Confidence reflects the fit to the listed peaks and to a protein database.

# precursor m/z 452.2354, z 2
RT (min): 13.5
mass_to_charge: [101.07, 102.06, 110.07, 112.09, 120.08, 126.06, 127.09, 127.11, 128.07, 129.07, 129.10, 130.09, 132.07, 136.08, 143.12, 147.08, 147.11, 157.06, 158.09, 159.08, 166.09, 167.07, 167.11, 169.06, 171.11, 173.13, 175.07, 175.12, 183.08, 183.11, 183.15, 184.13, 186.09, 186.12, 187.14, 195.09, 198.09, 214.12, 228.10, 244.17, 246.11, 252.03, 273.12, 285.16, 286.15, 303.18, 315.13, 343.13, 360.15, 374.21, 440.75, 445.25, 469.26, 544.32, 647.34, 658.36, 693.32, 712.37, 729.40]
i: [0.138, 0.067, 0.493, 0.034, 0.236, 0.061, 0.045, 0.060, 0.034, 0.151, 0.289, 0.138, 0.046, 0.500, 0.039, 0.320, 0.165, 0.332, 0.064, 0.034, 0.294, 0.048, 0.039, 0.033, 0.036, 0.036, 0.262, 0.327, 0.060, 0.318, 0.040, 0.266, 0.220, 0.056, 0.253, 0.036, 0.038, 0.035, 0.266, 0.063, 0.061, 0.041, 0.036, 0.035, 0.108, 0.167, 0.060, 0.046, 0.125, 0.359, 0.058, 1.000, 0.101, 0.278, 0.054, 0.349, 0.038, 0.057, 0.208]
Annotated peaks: y1 +R = 175.12, y3 +GA = 303.18, y4 +A = 374.21, y5 +A = 445.25, y6 +V = 544.32, y7 +N = 658.36, y8 +A = 729.40, b2 +SS = 175.07, b3 +A = 246.11, b4 +N = 360.15, y1-NH3 = 158.09, y3-NH3 = 286.15, y8-NH3 = 712.37, b2-H2O = 157.06, b3-H2O = 228.10, b4-NH3 = 343.13, a2 = 147.08, int AG-CO = 101.07, int AG = 129.07, int VA-CO = 143.12, int SA = 159.08, int VA = 171.11, int AN = 186.09, int NV-CO = 186.12, int NV = 214.12, int SAN = 273.12, int ANV = 285.16, imm R-NH3 = 112.09
Leading candidate: SSANVAAGAR
Est. probability: 0.99
Mods: none
Monoisotopic mass: 902.4570 Da
Mass error: -0.8 ppm
Intensity explained: 56%
Bond coverage: 7 of 9
Order not shown by the fragments: G8-A9

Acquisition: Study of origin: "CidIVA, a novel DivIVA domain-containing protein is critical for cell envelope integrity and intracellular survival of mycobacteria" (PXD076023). The study examines the function of DivIVA-domain proteins of Mycobacterium smegmatis, here the interaction partners of Msm5083 in lipid biogenesis. Anti-FLAG immunoprecipitates from a strain expressing 3XFLAG-tagged Msm5083 and from a control strain carrying the empty 3XFLAG vector, both grown 12 h, were compared in four biological replicates each. Experimental condition: organism: Mycobacterium smegmatis; material: cell lysate immunoprecipitate; treatment: anti-FLAG pull-down; time: 12 h growth. The digestion used trypsin. Fragmentation by HCD; spectra measured on orbitrap.